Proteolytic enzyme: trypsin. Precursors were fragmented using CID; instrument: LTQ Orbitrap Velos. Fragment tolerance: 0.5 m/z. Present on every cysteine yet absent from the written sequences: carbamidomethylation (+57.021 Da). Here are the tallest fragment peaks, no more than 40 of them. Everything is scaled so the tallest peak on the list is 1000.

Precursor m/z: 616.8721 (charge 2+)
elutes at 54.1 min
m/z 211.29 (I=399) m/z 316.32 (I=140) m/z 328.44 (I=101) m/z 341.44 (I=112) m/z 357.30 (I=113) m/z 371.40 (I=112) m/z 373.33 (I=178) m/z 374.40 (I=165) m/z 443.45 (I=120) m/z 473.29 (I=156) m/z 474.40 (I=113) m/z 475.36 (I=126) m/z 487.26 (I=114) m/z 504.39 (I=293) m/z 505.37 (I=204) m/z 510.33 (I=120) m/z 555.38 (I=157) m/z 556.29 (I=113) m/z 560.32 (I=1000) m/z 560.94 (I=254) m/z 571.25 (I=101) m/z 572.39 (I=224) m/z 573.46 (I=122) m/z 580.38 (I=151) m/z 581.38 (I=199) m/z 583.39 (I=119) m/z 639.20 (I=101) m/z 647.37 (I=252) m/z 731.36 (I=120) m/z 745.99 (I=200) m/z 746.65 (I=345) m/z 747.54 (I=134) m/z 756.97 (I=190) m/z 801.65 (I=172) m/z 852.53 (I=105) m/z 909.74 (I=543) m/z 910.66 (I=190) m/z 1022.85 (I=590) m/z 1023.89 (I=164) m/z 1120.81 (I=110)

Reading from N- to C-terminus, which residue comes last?
K, that is, lysine.

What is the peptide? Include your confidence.
  IPLYVYLFAK(+6) [confident, 99%]

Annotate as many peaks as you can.
211.29 [b2], 371.40 [y3], 487.26 [b4], 560.32 [y9++], 647.37 [y5], 746.65 [y6], 747.54 [y6 M+1], 909.74 [y7], 910.66 [y7 M+1], 1022.85 [y8], 1023.89 [y8 M+1]

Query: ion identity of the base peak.
Peak m/z 560.32 -> y9++: the last 9 residues (PLYVYLFAK), charge 2+.

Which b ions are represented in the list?
b2 and b4.